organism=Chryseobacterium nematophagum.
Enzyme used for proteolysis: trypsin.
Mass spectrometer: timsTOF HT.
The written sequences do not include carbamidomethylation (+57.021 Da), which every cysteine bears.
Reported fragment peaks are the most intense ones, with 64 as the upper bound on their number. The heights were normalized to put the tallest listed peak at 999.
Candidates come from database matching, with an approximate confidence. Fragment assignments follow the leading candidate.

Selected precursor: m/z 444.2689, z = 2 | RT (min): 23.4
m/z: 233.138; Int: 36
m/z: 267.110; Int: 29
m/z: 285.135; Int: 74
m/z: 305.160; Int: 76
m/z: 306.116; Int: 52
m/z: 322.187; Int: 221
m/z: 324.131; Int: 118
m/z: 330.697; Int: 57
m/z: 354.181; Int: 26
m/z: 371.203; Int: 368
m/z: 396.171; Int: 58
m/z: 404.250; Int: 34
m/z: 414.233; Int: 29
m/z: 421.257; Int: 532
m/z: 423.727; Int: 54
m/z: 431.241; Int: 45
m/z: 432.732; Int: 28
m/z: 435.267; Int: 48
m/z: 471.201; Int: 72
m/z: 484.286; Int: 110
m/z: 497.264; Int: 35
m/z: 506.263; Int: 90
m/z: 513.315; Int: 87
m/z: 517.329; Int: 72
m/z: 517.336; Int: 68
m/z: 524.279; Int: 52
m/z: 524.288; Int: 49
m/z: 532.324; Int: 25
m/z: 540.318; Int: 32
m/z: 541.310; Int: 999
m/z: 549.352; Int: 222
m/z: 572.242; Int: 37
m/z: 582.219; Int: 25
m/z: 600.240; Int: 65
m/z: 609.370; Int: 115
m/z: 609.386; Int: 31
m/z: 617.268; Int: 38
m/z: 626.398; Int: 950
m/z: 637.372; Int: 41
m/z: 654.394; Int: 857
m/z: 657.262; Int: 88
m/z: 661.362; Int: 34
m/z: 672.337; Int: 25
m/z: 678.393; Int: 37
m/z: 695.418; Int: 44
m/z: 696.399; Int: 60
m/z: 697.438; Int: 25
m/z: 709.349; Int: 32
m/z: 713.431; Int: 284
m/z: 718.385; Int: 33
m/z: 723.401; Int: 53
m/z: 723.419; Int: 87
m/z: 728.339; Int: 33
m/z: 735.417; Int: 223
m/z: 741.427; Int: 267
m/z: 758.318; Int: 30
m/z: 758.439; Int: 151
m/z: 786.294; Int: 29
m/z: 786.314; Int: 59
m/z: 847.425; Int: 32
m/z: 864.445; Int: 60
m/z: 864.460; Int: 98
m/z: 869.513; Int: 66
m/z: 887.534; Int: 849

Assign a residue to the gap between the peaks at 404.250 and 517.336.
They sit 113.086 apart, and that matches leucine or isoleucine (L/I) (residue mass 113.084).

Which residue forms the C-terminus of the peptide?
Residue: lysine (K).

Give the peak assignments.
y4 at 404.250; y5 +I at 517.336; b3 +RVD at 371.203; b4 +I at 484.286; b5 +G at 541.310; b6 +L at 654.394; b7 +S at 741.427; b3-NH3 at 354.181; b5-NH3 at 524.279; b6-NH3 at 637.372; b7-H2O at 723.419; a5 at 513.315; a6 at 626.398; a7 at 713.431; prec-H2O²⁺ at 435.267; prec at 887.534

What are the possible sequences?
RVDIGLSK
Match probability: 99%

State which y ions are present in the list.
y4 and y5.